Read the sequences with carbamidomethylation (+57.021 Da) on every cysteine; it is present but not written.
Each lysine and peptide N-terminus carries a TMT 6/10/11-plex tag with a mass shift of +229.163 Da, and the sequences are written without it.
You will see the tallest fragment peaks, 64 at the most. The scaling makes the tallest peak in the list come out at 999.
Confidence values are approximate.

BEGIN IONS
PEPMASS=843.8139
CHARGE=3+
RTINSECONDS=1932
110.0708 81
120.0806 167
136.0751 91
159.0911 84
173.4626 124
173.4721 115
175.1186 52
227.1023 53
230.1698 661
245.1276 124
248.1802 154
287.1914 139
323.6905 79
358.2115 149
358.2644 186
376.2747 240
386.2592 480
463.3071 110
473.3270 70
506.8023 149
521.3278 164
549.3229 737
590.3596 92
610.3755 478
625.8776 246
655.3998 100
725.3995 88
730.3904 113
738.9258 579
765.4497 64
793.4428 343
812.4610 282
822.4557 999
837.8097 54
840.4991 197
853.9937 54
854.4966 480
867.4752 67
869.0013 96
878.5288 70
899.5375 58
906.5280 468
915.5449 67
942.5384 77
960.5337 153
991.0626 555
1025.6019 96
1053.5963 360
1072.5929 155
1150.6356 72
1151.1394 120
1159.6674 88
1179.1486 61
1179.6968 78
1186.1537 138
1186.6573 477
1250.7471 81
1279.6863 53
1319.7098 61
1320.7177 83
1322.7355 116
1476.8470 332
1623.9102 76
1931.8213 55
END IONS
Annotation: 120.0806 (imm F), 136.0751 (imm Y), 227.1023 (int. PE), 230.1698 (whole tag), 245.1276 (int. PF), 287.1914 (b1), 358.2115 (int. PFL), 358.2644 (a2), 376.2747 (y1), 386.2592 (b2), 463.3071 (y2), 521.3278 (a3), 549.3229 (b3), 590.3596 (y6^2), 610.3755 (y3), 625.8776 (y7^2), 655.3998 (int. PEAK), 725.3995 (y4), 738.9258 (y9^2), 765.4497 (a5), 793.4428 (b5), 812.4610 (y10^2), 822.4557 (y5), 837.8097 (p-H2O^3), 854.4966 (b11^2), 867.4752 (int. PEAKPD), 869.0013 (y11^2), 878.5288 (a6), 906.5280 (b6), 942.5384 (y12^2), 960.5337 (b13^2), 991.0626 (y13^2), 1025.6019 (a7), 1053.5963 (b7), 1072.5929 (y14^2), 1250.7471 (y7), 1279.6863 (b9), 1476.8470 (y9), 1623.9102 (y10)
Top candidate: GVYPFLFPEAKPDFSK, confident
PTMs: only the fixed ones
Precursor error: -3.5 ppm
Backbone bonds with an ion: 14 of 15
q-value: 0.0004
Protein's organism: Chaetomium thermophilum

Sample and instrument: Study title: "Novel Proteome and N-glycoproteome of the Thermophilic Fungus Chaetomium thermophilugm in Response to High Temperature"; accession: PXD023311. Sampled organism(s): Thermochaetoides thermophila. Recorded for this sample: strain: CGMCC 3.17990; material: mycelium; medium: CCM medium; time: 3 days growth; temperature: 30, 50 and 55 °C mixed in one TMT set; fraction: 2. Digested with trypsin. Tandem mass spectra were obtained on Q Exactive Plus by means of HCD fragmentation.